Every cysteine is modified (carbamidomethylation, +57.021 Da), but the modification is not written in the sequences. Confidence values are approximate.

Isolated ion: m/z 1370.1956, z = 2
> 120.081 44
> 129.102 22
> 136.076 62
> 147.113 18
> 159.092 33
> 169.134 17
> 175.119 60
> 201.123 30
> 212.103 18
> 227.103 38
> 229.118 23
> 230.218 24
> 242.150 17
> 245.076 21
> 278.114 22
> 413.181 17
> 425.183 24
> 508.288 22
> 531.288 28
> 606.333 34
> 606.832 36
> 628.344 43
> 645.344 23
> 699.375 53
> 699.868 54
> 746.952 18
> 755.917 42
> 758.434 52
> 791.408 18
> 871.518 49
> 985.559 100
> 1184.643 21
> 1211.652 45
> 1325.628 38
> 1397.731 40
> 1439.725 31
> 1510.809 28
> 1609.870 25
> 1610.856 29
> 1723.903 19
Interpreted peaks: immonium F at 120.081; immonium Y at 136.076; immonium W at 159.092; internal SL at 201.123; internal NP at 212.103; internal PE at 227.103; internal VE at 229.118; y(2)-18 at 245.076; internal NY at 278.114; internal PEW at 413.181; internal NYF at 425.183; b(5) at 508.288; b(6) at 645.344; b(12)^2+ at 699.375; b(13)^2+ at 755.917; b(7) at 758.434; b(8) at 871.518; b(9) at 985.559; b(11) at 1211.652; y(12)-17 at 1325.628; b(12) at 1397.731; b(13) at 1510.809; b(14) at 1609.870; b(15) at 1723.903
Best match: AVVHTHLLNPEWLVNYFGSLSVED (strong, 90%)
Modified residues: none
Theoretical neutral mass: 2738.3704 Da
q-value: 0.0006
Protein match: Clathrin heavy chain 1 (CLTC, Q00610)
Position in protein: 639-662
Observed mass: 2738.377 Da

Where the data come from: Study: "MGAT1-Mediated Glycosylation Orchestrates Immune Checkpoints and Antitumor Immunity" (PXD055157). Species of origin: Homo sapiens. Experimental condition: strain: MDA-MB-468; material: cell lysate; extract: anti-Flag immunopurification, on-bead digest. Proteolysis was carried out with trypsin. Spectra were acquired by HCD fragmentation; the instrument was Q Exactive Plus.